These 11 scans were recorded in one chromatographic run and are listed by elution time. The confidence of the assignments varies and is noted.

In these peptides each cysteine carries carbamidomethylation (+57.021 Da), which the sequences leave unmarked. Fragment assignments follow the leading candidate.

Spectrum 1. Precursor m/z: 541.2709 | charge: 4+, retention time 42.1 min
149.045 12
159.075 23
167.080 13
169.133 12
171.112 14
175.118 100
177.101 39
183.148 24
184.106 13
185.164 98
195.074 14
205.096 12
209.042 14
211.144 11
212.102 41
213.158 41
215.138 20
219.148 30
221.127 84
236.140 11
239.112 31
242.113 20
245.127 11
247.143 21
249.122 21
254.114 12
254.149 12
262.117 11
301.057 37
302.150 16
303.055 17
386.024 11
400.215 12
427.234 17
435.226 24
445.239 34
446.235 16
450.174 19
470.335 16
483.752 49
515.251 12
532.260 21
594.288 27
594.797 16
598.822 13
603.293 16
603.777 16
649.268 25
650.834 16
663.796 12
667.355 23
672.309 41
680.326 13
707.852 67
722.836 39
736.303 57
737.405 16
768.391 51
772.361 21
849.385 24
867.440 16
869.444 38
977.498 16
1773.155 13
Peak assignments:
m/z 175.12: y1
m/z 450.17: y3
m/z 649.27: y5
m/z 736.30: y6
m/z 849.39: y7
m/z 603.78: y10++
m/z 672.31: y11++
m/z 722.84: y12++
m/z 772.36: y13++
m/z 515.25: y13+++
m/z 159.08: b2
m/z 663.80: y11-NH3++
m/z 869.44: y15-H2O++
m/z 242.11: b3-H2O
m/z 400.22: LSAQ internal
Top candidate: GTTFVIVTHNDKLSAQCDR
Estimated probability: 99%
Calculated mass: 2161.0586 Da
Explained intensity: 28%
Bond coverage: 10 of 18
Protein match: Lipoprotein-releasing system, ATP-binding protein LolD (lolD, A0A0K2GCM8)
Taxon: Nitrospira moscoviensis
Stretches of unproven order: G1-T2, T3-I6, N10-K12, A15-Q16, C17-D18

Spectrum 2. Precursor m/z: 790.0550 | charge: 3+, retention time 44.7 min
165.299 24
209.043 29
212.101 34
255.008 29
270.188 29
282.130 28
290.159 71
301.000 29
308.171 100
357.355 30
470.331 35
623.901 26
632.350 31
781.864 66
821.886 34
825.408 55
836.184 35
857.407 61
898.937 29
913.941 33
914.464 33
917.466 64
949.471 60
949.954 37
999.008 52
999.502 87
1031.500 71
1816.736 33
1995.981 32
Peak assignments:
m/z 821.89: y14++
m/z 857.41: y15++
m/z 913.94: y16++
m/z 949.47: y17++
m/z 308.17: b3
m/z 825.41: y15-CH4SO++
m/z 917.47: y17-CH4SO++
m/z 290.16: b3-H2O
Top candidate: GLHYALAAMHRPQAEASLM[+15.9949]ER
Estimated probability: 45%
Not ruled out: GLHYALAAM[+15.9949]HRPQAEASLMER, probability 45%
Protein match: Lipoprotein LPP20-like domain-containing protein (NITMOv2_3175, A0A0K2GFE9)
Taxon: Nitrospira moscoviensis

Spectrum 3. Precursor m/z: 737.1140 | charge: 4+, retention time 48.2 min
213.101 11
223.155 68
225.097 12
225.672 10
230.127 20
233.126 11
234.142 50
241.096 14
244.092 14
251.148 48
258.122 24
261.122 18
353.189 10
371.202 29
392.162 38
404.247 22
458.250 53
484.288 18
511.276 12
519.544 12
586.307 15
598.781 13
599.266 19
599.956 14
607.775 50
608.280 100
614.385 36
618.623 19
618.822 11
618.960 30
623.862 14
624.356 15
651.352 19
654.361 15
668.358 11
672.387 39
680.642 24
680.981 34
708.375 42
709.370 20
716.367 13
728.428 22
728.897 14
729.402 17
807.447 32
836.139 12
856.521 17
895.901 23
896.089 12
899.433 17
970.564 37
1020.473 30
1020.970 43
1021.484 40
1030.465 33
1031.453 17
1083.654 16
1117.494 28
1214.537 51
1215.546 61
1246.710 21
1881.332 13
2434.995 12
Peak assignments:
m/z 234.14: y2
m/z 371.20: y3
m/z 484.29: y4
m/z 807.45: y7
m/z 511.28: y9++
m/z 251.15: b2
m/z 651.35: b6
m/z 708.38: b7
m/z 618.62: b17+++
m/z 1020.47: b19++
m/z 680.64: b19+++
m/z 353.19: y3-H2O
m/z 709.37: b13-H2O++
m/z 223.16: a2
m/z 244.09: DGA internal
m/z 618.96: b17+++ isotope
m/z 680.98: b19+++ isotope
m/z 1020.97: b19++ isotope
Top candidate: HIESAIGHRPHVTMDDGADVVSHLHSK
Estimated probability: 90%
Calculated mass: 2944.4362 Da
Explained intensity: 34%
Bond coverage: 10 of 26
Protein match: Adenosylhomocysteinase (ahcY, A0A0K2G8F8)
Taxon: Nitrospira moscoviensis
Stretches of unproven order: H1-I2, E3-I6, H8-G17, V21-H23, S26-K27
Further peaks fit a co-eluting peptide: MPYINKNPIGLSK/2 at m/z 737.91, with b3 392.16, y6 614.39, y7 728.43, y8 856.52, y9 970.56, y10 1083.65, y11 1246.71

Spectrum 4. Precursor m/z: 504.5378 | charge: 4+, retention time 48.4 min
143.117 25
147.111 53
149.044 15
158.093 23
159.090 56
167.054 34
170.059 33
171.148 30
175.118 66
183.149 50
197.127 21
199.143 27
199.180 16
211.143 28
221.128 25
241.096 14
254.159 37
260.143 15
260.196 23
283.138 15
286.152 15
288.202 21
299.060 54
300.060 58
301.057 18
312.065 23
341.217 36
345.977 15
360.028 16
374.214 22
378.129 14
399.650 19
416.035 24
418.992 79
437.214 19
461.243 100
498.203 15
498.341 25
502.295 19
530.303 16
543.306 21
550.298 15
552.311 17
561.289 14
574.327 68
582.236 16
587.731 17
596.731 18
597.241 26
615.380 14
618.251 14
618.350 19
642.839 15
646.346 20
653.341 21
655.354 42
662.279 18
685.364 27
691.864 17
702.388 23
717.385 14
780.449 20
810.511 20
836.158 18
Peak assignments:
m/z 175.12: y1
m/z 374.21: y3
m/z 461.24: y4
m/z 574.33: y5
m/z 702.39: y6
m/z 437.21: b4
m/z 550.30: b5
m/z 552.31: b10++
m/z 158.09: y1-NH3
m/z 286.15: y2-NH3
m/z 685.36: y6-NH3
m/z 543.31: b10-H2O++
m/z 143.12: a2
Top candidate: VAHEIKNPLTPIQLSAQR
Estimated probability: 90%
Calculated mass: 2014.1324 Da
Explained intensity: 26%
Bond coverage: 8 of 17
Protein match: histidine kinase (NITMOv2_1112, A0A0K2G9B4)
Taxon: Nitrospira moscoviensis
Stretches of unproven order: V1-E4, K6-T10, P11-I12, A16-Q17

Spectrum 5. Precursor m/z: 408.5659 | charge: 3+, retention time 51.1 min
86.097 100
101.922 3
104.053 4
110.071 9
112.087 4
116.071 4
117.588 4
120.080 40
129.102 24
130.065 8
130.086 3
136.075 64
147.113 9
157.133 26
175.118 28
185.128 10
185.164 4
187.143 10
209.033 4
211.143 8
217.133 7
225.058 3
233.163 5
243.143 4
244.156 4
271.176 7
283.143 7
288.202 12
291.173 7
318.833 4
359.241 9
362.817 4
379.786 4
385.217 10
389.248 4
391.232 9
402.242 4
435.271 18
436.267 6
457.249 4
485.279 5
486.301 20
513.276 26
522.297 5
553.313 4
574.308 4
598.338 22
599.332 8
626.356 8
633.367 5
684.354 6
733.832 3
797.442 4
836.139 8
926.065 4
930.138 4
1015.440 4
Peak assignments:
m/z 175.12: y1
m/z 288.20: y2
m/z 435.27: y3
m/z 598.34: y4
m/z 385.22: b3
m/z 513.28: b4
m/z 626.36: b5
m/z 271.18: y2-NH3
m/z 485.28: a4
m/z 86.10: imm L/I
m/z 112.09: imm R-NH3
m/z 120.08: imm F
m/z 136.08: imm Y
Top candidate: LRDQIYFLR
Estimated probability: 99%
Calculated mass: 1222.6822 Da
Explained intensity: 54%
Bond coverage: 6 of 8
Protein match: Uncharacterized protein (NITMOv2_1004, A0A0K2G8Z6)
Taxon: Nitrospira moscoviensis
Stretches of unproven order: L1-D3

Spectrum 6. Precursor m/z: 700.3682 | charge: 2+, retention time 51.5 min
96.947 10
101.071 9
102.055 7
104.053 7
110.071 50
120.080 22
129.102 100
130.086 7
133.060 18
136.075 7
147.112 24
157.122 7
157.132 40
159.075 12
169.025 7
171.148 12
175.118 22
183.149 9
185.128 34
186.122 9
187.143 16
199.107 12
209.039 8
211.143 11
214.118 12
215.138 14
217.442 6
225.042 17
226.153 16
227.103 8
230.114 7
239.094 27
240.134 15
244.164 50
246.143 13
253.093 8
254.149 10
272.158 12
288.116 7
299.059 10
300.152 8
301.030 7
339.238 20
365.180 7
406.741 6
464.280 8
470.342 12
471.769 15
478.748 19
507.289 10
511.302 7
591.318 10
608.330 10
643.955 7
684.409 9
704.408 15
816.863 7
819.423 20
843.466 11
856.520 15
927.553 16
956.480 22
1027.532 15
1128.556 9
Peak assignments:
m/z 175.12: y1
m/z 591.32: y5
m/z 704.41: y6
m/z 819.42: y7
m/z 956.48: y8
m/z 478.75: y8++
m/z 1027.53: y9
m/z 1128.56: y10
m/z 159.08: b2
m/z 272.16: b3
m/z 254.15: b3-H2O
m/z 244.16: a3
m/z 300.15: DLA internal
m/z 104.05: imm M
m/z 110.07: imm H
Top candidate: ASLTAHDLALMTR
Estimated probability: 99%
Calculated mass: 1398.7289 Da
Explained intensity: 29%
Bond coverage: 8 of 12
Protein match: General secretion pathway protein F (gspF, A0A0K2GC48)
Taxon: Nitrospira moscoviensis
Stretches of unproven order: A1-S2, A9-T12

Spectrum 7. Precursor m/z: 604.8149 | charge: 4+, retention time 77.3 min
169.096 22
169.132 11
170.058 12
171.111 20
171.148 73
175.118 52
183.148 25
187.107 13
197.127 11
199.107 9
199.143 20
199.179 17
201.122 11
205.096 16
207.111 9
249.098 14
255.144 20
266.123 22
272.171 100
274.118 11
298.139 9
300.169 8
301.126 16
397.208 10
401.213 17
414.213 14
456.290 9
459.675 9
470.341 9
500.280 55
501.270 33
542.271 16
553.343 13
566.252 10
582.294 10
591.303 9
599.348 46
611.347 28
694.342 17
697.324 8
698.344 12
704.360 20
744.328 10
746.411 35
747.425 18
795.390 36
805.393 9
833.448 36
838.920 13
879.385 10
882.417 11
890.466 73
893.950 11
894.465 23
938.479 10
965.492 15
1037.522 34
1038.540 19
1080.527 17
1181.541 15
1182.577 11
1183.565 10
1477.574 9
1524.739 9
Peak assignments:
m/z 175.12: y1
m/z 566.25: y4
m/z 694.34: y5
m/z 795.39: y6
m/z 894.47: y7
m/z 965.49: y8
m/z 1080.53: y9
m/z 698.34: y12++
m/z 838.92: y15++
m/z 199.14: b2
m/z 582.29: y10-H2O++
m/z 893.95: y16-H2O++
m/z 890.47: b8-H2O
m/z 171.15: a2
m/z 397.21: PALD internal
m/z 414.21: IYH internal
m/z 542.27: IYHQ internal
Top candidate: VVIYHQPALDVTDAVTKEFDR
Estimated probability: 99%
Calculated mass: 2415.2434 Da
Explained intensity: 32%
Bond coverage: 10 of 20
Protein match: Putative Outer membrane chaperone Skp (NITMOv2_3538, A0A0K2GG53)
Taxon: Nitrospira moscoviensis
Stretches of unproven order: I3-Q6, P7-L9, D10-T12, E18-D20

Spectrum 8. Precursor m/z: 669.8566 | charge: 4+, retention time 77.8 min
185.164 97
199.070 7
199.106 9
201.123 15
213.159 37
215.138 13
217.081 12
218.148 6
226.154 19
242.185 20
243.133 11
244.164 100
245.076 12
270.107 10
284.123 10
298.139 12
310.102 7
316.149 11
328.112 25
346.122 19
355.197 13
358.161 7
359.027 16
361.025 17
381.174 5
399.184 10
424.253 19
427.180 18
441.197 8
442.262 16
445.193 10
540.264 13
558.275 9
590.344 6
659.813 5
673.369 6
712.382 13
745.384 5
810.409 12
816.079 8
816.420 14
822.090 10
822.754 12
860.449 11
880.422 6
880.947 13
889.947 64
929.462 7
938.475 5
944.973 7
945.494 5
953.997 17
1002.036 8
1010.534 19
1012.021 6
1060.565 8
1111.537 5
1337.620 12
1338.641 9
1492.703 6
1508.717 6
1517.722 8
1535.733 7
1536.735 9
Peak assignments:
m/z 244.16: y2
m/z 442.26: y4
m/z 712.38: y12++
m/z 889.95: y15++
m/z 954.00: y16++
m/z 1010.53: y17++
m/z 822.09: y21+++
m/z 213.16: b2
m/z 558.28: b5
m/z 226.15: y2-H2O
m/z 424.25: y4-H2O
m/z 880.95: y15-H2O++
m/z 945.49: y16-NH3++
m/z 1002.04: y17-NH3++
m/z 540.26: b5-H2O
m/z 185.16: a2
m/z 199.07: DT-H2O internal
m/z 199.11: PT internal
m/z 201.12: TV internal
m/z 215.14: LE-CO internal
m/z 217.08: DT internal
m/z 242.19: LK internal
m/z 243.13: LE internal
m/z 245.08: ED internal
m/z 298.14: DTV-H2O internal
m/z 316.15: DTV internal
m/z 328.11: EDT-H2O internal
m/z 346.12: EDT internal
m/z 355.20: KPE internal
m/z 358.16: LED internal
m/z 445.19: EDTV internal
Top candidate: VLEDTVLKPEETRVETFTFPTPK
Estimated probability: 90%
Calculated mass: 2675.4058 Da
Explained intensity: 70%
Bond coverage: 8 of 22
Protein match: Cytochrome c-552/4 domain-containing protein (NITMOv2_3614, A0A0K2GGD7)
Taxon: Nitrospira moscoviensis
Stretches of unproven order: V1-L2, E3-T5, P9-E11, T12-F19, P20-T21, P22-K23

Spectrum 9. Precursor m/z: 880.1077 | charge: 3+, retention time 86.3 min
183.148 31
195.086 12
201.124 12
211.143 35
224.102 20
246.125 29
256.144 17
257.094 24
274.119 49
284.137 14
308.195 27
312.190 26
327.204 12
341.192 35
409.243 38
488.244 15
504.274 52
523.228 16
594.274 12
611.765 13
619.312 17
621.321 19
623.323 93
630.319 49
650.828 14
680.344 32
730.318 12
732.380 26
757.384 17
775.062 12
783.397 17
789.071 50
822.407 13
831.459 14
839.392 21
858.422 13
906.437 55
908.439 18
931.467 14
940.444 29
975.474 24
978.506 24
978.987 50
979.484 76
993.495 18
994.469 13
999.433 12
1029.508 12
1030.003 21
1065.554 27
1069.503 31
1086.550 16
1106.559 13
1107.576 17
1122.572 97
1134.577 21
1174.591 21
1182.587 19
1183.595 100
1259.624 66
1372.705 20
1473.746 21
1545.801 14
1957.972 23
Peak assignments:
m/z 504.27: y4
m/z 619.31: y5
m/z 732.38: y6
m/z 831.46: y7
m/z 978.51: y8
m/z 1065.55: y9
m/z 1122.57: y10
m/z 1259.62: y11
m/z 630.32: y11++
m/z 1372.71: y12
m/z 1473.75: y13
m/z 978.99: y18++
m/z 1029.51: y19++
m/z 1134.58: y21++
m/z 789.07: y22+++
m/z 274.12: b2
m/z 621.32: y11-H2O++
m/z 1174.59: y22-NH3++
m/z 246.13: a2
m/z 308.20: PPL internal
m/z 312.19: PLT internal
m/z 409.24: PPLT internal
m/z 979.48: y18++ isotope
m/z 1030.00: y19++ isotope
Top candidate: LCPPLTPDEAATLHGSFVLDTVER
Estimated probability: 99%
Calculated mass: 2637.3109 Da
Explained intensity: 48%
Bond coverage: 14 of 23
Protein match: Glycosyltransferase (NITMOv2_4084, A0A0K2GIN6)
Taxon: Nitrospira moscoviensis
Stretches of unproven order: L1-C2, P4-L5, P7-A11, T21-R24

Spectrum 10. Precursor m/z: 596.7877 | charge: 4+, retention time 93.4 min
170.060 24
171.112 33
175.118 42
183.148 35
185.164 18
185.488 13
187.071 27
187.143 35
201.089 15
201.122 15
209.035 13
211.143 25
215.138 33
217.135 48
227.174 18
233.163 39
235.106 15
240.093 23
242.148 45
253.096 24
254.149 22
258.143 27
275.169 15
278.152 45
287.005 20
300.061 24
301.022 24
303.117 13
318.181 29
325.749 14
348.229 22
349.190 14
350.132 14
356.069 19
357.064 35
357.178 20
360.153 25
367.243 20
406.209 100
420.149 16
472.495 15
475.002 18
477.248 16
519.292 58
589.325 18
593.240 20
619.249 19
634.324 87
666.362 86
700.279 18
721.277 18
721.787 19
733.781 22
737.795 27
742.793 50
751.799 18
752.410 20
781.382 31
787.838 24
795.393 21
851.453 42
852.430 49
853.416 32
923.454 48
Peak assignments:
m/z 278.15: y2
m/z 349.19: y3
m/z 406.21: y4
m/z 519.29: y5
m/z 666.36: y6
m/z 851.45: y16++
m/z 187.07: b2
m/z 350.13: b3
m/z 619.25: b5-CH4SO
m/z 242.15: GAL internal
m/z 318.18: FLG internal
m/z 357.18: DGAL internal
m/z 367.24: PLR internal
Top candidate: ADYWM[+15.9949]PLRPESDGALFLGAMK
Estimated probability: 65%
Not ruled out: ADYWMPLRPESDGSLFLGAMK, probability 25%

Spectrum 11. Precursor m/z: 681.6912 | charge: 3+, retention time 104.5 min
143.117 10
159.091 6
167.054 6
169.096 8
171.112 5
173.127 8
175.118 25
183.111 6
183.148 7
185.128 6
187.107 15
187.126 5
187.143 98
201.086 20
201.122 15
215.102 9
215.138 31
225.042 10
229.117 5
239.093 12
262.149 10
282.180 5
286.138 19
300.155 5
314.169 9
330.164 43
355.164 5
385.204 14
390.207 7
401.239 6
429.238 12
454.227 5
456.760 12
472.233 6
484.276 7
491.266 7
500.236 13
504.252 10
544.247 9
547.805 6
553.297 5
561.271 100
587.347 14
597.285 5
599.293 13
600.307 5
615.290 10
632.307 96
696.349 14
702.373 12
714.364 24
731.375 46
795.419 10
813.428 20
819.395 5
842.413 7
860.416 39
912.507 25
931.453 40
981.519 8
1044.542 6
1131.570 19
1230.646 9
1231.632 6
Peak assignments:
m/z 175.12: y1
m/z 262.15: y2
m/z 390.21: y3
m/z 504.25: y4
m/z 561.27: y5
m/z 632.31: y6
m/z 731.38: y7
m/z 860.42: y8
m/z 931.45: y9
m/z 1044.54: y10
m/z 1131.57: y11
m/z 1230.65: y12
m/z 215.14: b2
m/z 330.16: b3
m/z 714.36: b7
m/z 813.43: b8
m/z 912.51: b9
m/z 544.25: y5-NH3
m/z 842.41: y8-H2O
m/z 696.35: b7-H2O
m/z 795.42: b8-H2O
m/z 981.52: b10-H2O
m/z 187.14: a2
m/z 143.12: AV-CO internal
m/z 169.10: VS-H2O internal
m/z 171.11: AV internal
m/z 173.13: SL-CO internal
m/z 183.11: SL-H2O internal
m/z 185.13: LA internal
m/z 187.11: VS internal
m/z 201.09: AE internal
m/z 201.12: SL internal
m/z 215.10: DV internal
m/z 229.12: LD internal
m/z 286.14: VDA internal
m/z 300.16: AEV internal
m/z 314.17: DVV internal
m/z 385.20: VVDA internal
Top candidate: TLDVVDAVVSLAEVAGNQSR
Estimated probability: 99%
Calculated mass: 2042.0644 Da
Explained intensity: 80%
Bond coverage: 15 of 19
Protein match: CRISPR-associated protein Cas7/Cst2/DevR (devR, A0A0K2GBH8)
Taxon: Nitrospira moscoviensis
Stretches of unproven order: T1-L2, V4-A7

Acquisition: The sample derives from Nitrospira moscoviensis. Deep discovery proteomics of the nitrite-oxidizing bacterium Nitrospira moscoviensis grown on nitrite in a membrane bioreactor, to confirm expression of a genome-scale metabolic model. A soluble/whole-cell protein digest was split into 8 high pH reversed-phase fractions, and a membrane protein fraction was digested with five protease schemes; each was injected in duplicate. Sample conditions: run type: fraction series; strain: M-1; genome: NZ_CP011801.1; material: cells; medium: NOB mineral salts medium with nitrite; setting: membrane bioreactor, steady state; extract: soluble protein fraction, high pH reversed-phase fractionated; fraction: high pH fraction 6. The protease here was trypsin. Data acquired on Q Exactive.